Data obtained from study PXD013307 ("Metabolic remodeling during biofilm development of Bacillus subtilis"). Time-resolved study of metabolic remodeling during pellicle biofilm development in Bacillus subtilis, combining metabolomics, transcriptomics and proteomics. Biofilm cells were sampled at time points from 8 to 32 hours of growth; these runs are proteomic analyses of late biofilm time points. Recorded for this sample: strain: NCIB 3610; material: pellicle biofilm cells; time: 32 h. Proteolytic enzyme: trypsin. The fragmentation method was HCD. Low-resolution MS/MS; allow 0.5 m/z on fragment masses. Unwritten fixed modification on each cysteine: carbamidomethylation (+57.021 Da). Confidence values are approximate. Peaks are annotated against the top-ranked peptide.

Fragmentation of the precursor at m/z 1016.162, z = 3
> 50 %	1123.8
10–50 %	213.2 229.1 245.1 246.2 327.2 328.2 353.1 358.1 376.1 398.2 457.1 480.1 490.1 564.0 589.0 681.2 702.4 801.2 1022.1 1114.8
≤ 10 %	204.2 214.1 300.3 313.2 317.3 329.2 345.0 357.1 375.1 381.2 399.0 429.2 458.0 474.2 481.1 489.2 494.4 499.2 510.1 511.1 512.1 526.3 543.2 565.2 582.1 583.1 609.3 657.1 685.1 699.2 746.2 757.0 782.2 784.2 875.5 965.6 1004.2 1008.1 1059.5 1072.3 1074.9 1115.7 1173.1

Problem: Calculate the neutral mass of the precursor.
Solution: Multiplying (m/z − 1.00728) by 3 gives a neutral mass of 3045.464 Da.

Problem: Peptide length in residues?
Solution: The peptide has 27 residues.

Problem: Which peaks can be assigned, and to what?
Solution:
m/z 204.2: y_2 +GK
m/z 317.3: y_3 +L
m/z 480.1: y_4 +Y
m/z 609.3: y_5 +E
m/z 875.5: y_7 +EH
m/z 1074.9: y_19^2+
m/z 1123.8: y_20^2+ +P
m/z 1173.1: y_21^2+ +V
m/z 213.2: b_2 +VL
m/z 328.2: b_3 +D
m/z 457.1: b_4 +E
m/z 702.4: b_6 +MN
m/z 1022.1: b_19^2+
m/z 801.2: b_15^2+ or b_7

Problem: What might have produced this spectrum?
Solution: VLDEMNVPDNATTVTVTNKEEHEYLGK
ID confidence: firm, 99%
Other possibilities: none

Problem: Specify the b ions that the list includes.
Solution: b2, b3, b4, b6 and b19.

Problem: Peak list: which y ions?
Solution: y2, y3, y4, y5, y7, y19, y20 and y21.